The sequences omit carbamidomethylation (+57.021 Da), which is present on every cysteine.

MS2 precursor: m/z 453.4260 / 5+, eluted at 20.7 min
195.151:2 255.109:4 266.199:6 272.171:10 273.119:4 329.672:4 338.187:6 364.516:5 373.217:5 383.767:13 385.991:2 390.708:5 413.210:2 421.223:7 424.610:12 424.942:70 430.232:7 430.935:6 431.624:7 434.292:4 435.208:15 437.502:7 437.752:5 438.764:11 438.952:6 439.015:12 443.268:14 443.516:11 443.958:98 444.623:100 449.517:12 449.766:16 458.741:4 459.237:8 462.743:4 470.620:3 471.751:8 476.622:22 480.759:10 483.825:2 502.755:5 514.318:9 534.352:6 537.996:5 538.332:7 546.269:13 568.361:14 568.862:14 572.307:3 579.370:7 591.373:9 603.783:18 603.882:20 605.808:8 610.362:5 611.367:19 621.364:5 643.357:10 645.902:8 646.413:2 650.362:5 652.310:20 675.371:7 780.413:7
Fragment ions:
272.171  y2
373.217  y3
572.307  y5
643.357  y6
780.413  y7
390.708  y7^2+
459.237  y8^2+
502.755  y9^2+
546.269  y10^2+
364.516  y10^3+
603.783  y11^2+
652.310  y12^2+
435.208  y12^3+
675.371  b5
338.187  b5^2+
430.232  b7^2+
480.759  b8^2+
329.672  b5-17^2+
421.223  b7-18^2+
471.751  b8-18^2+
Matches:
1) [Carbamyl]-QHRPLPSTPDSSHHAQATPR, probability 0.99
Modified residues: carbamylation on the N-terminus; Calculated mass: 2262.1002 Da; Share of listed intensity explained: 22%; Backbone bonds with an ion: 12 of 19; Protein's organism: Homo sapiens; Residues whose order the peaks leave open: Q1-L5, P6-S7, Q16-A17, P19-R20

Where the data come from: Sample: Homo sapiens. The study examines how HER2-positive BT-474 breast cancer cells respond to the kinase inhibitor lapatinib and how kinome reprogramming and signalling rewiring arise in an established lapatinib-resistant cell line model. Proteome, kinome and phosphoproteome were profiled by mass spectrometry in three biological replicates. Sample conditions: strain: BT-474; material: cultured breast cancer cells; extract: full proteome, hydrophilic strong anion exchange fractionation; fraction: 1. Proteins were subjected to digestion with trypsin. The method of fragmentation was HCD.